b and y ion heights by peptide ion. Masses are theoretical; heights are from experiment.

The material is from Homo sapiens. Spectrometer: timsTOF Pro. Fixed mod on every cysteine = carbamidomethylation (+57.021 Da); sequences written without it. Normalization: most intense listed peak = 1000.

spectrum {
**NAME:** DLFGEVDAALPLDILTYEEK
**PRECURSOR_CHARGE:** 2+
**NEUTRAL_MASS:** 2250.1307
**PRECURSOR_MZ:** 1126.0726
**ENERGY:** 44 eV
# Peak m/z	rel_int	assignment
405.198	477	y3
433.208	873	b4
562.251	678	b5
568.261	564	y4
661.319	1000	b6
669.309	255	y5
776.346	322	b7
782.393	289	y6
847.383	537	b8
918.420	342	b9
1031.504	604	b10
1220.641	409	y10
1333.725	282	y11
1404.762	121	y12
1590.826	67	y14
1689.895	335	y15
}

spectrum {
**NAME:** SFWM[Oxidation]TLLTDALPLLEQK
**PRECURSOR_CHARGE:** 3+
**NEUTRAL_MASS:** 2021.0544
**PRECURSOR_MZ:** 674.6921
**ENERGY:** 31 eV
# Peak m/z	rel_int	assignment
275.171	879	y2
421.187	1000	b3
517.298	967	y4
630.382	923	y5
727.435	802	y6
782.354	703	b6
895.438	703	b7
911.556	802	y8
996.486	198	b8
1182.550	780	b10
}

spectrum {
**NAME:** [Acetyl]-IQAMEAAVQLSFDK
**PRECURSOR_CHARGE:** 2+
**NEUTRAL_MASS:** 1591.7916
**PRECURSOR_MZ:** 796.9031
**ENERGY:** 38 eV
# Peak m/z	rel_int	assignment
496.240	453	y4
609.324	1000	y5
686.318	611	b6
737.383	475	y6
836.451	273	y7
907.488	410	y8
}

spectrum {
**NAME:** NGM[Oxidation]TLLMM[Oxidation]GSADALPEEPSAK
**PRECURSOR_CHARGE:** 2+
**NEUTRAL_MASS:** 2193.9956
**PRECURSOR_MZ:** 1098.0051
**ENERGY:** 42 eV
# Peak m/z	rel_int	assignment
402.235	1000	y4
533.239	745	b5
646.323	921	b6
757.373	647	y7
777.363	265	b7
924.399	431	b8
941.494	774	y9
1056.521	735	y10
1254.516	235	b12
}

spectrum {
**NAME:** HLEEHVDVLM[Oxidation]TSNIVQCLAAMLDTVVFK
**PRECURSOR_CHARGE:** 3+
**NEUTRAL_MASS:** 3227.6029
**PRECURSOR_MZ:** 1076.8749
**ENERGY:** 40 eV
# Peak m/z	rel_int	assignment
251.150	392	b2
294.181	386	y2
380.193	437	b3
393.250	240	y3
430.698	551	b7++
492.318	544	y4
509.235	513	b4
593.366	519	y5
610.292	583	b10++
646.294	430	b5
660.816	588	b11++
684.357	899	y12++
708.393	342	y6
745.363	570	b6
761.354	1000	b13++
797.920	133	y14++
817.896	595	b14++
821.477	297	y7
860.390	329	b7
867.430	893	b15++
911.484	443	y16++
931.459	601	b16++
952.517	456	y8
955.000	715	y17++
959.458	551	b8
1011.475	519	b17++
1023.554	703	y9
1068.017	620	b18++
1072.542	209	b9
1079.041	551	y19++
1094.591	354	y10
1103.535	513	b19++
1139.054	917	b20++
1185.118	607	y21++
1204.574	430	b21++
1207.676	310	y11
1219.578	310	b10
1320.625	652	b11
1367.706	386	y12
}